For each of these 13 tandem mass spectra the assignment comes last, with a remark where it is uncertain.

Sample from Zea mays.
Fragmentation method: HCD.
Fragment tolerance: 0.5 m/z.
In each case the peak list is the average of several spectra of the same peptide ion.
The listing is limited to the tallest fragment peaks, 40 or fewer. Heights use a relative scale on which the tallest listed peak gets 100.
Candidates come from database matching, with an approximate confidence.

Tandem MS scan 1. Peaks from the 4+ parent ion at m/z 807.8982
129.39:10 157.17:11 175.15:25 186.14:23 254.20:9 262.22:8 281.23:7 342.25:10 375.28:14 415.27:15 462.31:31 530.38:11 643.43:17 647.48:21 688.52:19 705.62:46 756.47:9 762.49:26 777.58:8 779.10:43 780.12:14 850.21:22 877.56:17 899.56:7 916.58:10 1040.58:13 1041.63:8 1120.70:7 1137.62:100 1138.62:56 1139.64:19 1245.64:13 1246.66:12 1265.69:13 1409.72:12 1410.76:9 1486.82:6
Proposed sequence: NALYLIDIGQNDLSAAFGSGAPYDDVVHHR, probable, 90%
Chemical formula: C143H214N40O46
Fragment assignments:
y9 1137.62
y9 13C 1138.62
y13 2+ 705.62
y14 2+ 779.10
b4 462.31
y6 762.49
y1 175.15
b2 186.14
y16 2+ 850.21
y5 647.48
b6 688.52
y7 877.56
y8 1040.58
y11 1265.69
y13 1409.72
y4-H2O 530.38
y1-H2O 157.17
b8 916.58
y13 13C 1410.76
y8 13C 1041.63
b3-H2O 281.23
b8-NH3 899.56

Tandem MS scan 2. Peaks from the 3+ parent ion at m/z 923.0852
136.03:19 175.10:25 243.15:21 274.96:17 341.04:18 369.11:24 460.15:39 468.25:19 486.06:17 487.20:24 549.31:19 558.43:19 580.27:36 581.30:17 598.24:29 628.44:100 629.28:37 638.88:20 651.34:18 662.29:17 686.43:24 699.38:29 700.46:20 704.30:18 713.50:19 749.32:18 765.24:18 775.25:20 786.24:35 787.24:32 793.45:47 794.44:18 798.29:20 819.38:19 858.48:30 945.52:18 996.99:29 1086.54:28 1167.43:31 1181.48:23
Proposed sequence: NC[Carbamidomethyl]SAAAEAPTAVNQQSSM[Oxidation]FSAPAPSTR, probable, 90%
Chemical formula: C112H179N35O43S2
Fragment assignments:
y6 628.44
y4 460.15
y8 786.24
y11 1167.43
y7 699.38
y19 2+ 996.99
y1 175.10
b5-NH3 or b10 2+ 487.20
b8 775.25
b7 704.30
b2 274.96
b5-H2O 486.06

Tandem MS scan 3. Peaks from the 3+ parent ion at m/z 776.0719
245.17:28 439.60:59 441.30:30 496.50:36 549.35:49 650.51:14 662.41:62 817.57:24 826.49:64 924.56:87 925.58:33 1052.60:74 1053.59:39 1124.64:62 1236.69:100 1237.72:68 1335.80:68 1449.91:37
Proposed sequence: NPFVGEPHLVLAQVYLNMER, probable, 90%
Chemical formula: C106H164N28O29S
Fragment assignments:
y10 1236.69
y7 924.56
y8 1052.60
y10 13C 1237.72
y11 1335.80
y5 662.41
b8 2+ 439.60
y4 549.35
y8 13C 1053.59
b9 2+ 496.50
y7 13C 925.58
b4-NH3 441.30

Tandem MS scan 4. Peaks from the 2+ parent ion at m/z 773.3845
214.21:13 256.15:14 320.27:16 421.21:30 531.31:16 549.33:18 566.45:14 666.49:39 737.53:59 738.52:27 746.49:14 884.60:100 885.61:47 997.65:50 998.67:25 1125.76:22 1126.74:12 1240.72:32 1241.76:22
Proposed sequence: M[Oxidation]SADQLFATFALSK, probable, 90%
Chemical formula: C69H108N16O22S
Fragment assignments:
y8 884.60
y7 737.53
y9 997.65
y8 13C 885.61
y6 666.49
y11 1240.72
b4 421.21
y7 13C 738.52
y9 13C 998.67
y11 13C 1241.76
y10 1125.76
b5 549.33
b5-H2O 531.31
y10 13C 1126.74

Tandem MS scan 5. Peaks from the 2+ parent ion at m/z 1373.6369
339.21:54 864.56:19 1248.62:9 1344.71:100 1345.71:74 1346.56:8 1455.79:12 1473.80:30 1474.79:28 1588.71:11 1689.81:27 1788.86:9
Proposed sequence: NVPLQASM[Oxidation]TVTDEPGYYEDGAFGIR, probable, 90%
Chemical formula: C120H180N30O42S
Fragment assignments:
y12 1344.71
y12 13C 1345.71
y13 1473.80
y13 13C 1474.79
y15 1689.81
y8 864.56
y13-H2O 1455.79
y14 1588.71
y16 1788.86

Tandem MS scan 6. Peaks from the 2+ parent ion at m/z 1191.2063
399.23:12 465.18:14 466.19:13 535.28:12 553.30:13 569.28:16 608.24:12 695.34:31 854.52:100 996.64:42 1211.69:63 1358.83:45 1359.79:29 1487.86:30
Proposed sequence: LLPVLASSLEFGSAAAPALTVLLK, possible, 60%
Fragment assignments:
y8 854.52
y13 1211.69
y14 1358.83
y10 996.64
y15 1487.86
y14 13C 1359.79
y12-H2O 2+ or y12-NH3 2+ 569.28

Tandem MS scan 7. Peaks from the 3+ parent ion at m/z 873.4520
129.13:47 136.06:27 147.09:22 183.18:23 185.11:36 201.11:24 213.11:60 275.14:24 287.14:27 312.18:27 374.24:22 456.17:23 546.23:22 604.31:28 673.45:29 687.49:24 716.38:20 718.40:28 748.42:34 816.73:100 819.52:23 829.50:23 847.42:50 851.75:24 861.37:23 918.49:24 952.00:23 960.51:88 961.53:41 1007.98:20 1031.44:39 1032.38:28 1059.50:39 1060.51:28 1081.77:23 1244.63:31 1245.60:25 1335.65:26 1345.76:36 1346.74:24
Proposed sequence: LGPGMM[Oxidation]ITVDLQ[Deamidated]TGQVLENTEVKK, likely, 75% / LGPGMM[Oxidation]ITVDLQTGQ[Deamidated]VLENTEVKK, unlikely, 15% / LGPGM[Oxidation]MITVDLQ[Deamidated]TGQVLENTEVKK, unlikely, 5%
Same sequence; the site is what is uncertain.
Fragment assignments under the best match:
y22 3+ 816.73
y8 960.51
y7 847.42
y1-H2O 129.13
y8 13C 961.53
y9 1059.50
b10 1031.44
y12 1345.76
y11 1244.63
y12 2+ 673.45
y5 604.31
y9 13C 1060.51
y6 718.40
b10 13C 1032.38
y11 13C 1245.60
y2 275.14
y12 13C 1346.74
y15 2+ 851.75
y17 2+ 952.00
b5 456.17
y3 374.24
y1 147.09
b7 or b14 2+ 716.38
b19 2+ 1007.98

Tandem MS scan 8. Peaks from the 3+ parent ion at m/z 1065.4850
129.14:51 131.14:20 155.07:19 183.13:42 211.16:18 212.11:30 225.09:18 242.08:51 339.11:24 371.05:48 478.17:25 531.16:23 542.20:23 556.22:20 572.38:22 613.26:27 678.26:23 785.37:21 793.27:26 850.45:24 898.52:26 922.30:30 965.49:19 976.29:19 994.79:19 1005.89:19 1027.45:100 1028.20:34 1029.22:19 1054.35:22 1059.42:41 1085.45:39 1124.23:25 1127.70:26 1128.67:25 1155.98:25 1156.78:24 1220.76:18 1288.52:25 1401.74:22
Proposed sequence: NPGPLQ[Deamidated]FEGPGADSKPISLC[Carbamidomethyl]VEDQDYM[Oxidation]GR, probable, 85% / N[Deamidated]PGPLQFEGPGADSKPISLC[Carbamidomethyl]VEDQDYM[Oxidation]GR, unlikely, 5%
Same sequence; the site is what is uncertain.
Chemical formula: C136H208N36O49S2
Fragment assignments under the best match:
y28 3+ 1027.45
precursor-H2O 3+ 1059.42
b2 212.11
y20 2+ 1127.70
y10 1288.52
y21 2+ 1155.98
y4 542.20
y11 1401.74
y6 785.37
y26 3+ 976.29
y22 2+ 1220.76

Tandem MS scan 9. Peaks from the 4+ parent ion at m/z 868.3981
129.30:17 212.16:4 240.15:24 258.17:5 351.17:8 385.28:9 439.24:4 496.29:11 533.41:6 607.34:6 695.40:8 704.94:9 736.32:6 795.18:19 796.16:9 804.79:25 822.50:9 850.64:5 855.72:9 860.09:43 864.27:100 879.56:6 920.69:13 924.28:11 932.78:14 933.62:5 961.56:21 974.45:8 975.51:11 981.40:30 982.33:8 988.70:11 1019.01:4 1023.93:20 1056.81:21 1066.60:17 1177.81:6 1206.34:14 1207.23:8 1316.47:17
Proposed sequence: QQQQQAQGYGNQHQEEERINDGGWQTVGEK, probable, 90%
Chemical formula: C143H216N48O54
Fragment assignments:
precursor-H2O 4+ 864.27
y21 3+ 804.79
b2-NH3 240.15
y18 2+ 1056.81
y9 961.56
y14 2+ 795.18
b2 2+ or y1-H2O 129.30
y23 2+ 1316.47
y21 2+ 1206.34
b16-H2O 2+ 932.78
y24 3+ 920.69
y16 2+ 924.28
b4-NH3 496.29
b3 385.28
y18 3+ 704.94
b7-H2O 822.50
b6-NH3 695.40
b8-H2O 879.56
y20 2+ 1177.81
y5 533.41
y2-H2O 258.17

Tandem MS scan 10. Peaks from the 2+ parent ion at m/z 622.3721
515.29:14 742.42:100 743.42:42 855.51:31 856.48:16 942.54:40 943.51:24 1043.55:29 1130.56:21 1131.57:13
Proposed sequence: LSTSILNQVIR, confident, 99%
Chemical formula: C54H98N16O17
Fragment assignments:
y6 742.42
y6 13C 743.42
y8 942.54
y7 855.51
y9 1043.55
y8 13C 943.51
y10 1130.56
y7 13C 856.48
y4 515.29
y10 13C 1131.57

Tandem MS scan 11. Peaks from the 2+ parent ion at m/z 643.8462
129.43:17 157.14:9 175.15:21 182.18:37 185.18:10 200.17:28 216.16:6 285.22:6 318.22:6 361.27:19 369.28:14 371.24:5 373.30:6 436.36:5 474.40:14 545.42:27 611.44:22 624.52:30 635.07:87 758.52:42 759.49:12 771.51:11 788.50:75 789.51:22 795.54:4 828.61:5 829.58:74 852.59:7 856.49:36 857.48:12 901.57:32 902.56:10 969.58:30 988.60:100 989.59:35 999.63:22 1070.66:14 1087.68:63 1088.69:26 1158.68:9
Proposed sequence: QAVSLNEALWR, confident, 99%
Chemical formula: C57H91N17O17
Fragment assignments:
y8 988.60
precursor-H2O 2+ 635.07
y6 788.50
y9 1087.68
b2-H2O 182.18
y8 13C 989.59
y7 901.57
b2 200.17
y4 545.42
y9 13C 1088.69
y6 13C 789.51
y1 175.15
y2 361.27
y3 474.40
y9-NH3 1070.66
b4-NH3 369.28
y6-NH3 771.51
y7 13C 902.56
y10 1158.68
y1-H2O 157.14
b8-H2O 795.54

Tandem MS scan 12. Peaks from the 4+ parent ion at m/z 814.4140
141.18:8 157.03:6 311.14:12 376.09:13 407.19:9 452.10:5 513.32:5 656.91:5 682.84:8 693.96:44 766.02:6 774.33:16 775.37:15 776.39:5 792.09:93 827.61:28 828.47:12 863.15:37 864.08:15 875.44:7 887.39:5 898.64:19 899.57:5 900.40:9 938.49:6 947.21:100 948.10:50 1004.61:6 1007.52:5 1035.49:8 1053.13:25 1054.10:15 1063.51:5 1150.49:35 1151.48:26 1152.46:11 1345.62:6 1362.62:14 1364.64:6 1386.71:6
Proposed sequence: LHRPSPSPYDPDPAAAPVPATAGDGELFRPR, probable, 90%
Chemical formula: C145H220N42O44
Fragment assignments:
y19 2+ 947.21
y15 2+ 792.09
y13 2+ 693.96
y17 2+ 863.15
b10 1150.49
y16 2+ or y24 3+ 827.61
b10 13C 1151.48
y21 2+ 1053.13
y18 2+ 898.64
b12 1362.62
b3 407.19
b9 1035.49
b14 2+ 766.02
y20 2+ 1004.61
y13 1386.71
y1-H2O 157.03
b12-NH3 1345.62
a9 1007.52

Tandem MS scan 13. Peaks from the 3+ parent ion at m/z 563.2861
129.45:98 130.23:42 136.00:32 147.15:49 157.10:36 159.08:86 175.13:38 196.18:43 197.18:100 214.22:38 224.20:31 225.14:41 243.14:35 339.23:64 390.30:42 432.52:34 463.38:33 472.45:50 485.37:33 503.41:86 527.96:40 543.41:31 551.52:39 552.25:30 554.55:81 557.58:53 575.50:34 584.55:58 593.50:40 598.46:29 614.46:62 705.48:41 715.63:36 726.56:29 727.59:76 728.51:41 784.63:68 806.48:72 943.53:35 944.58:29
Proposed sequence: QLNFIEHTSDIGWK, confident, 99%
Chemical formula: C77H114N20O23
Fragment assignments:
imm(W) 159.08
y4 503.41
y7 806.48
precursor-H2O 3+ 557.58
y8 2+ 472.45
y1 147.15
y3 390.30
y6 705.48
y10 2+ or b10 2+ 593.50
a2 214.22
y8 943.53
y4-H2O or b4-H2O 485.37
b2-H2O 224.20
b5-H2O 598.46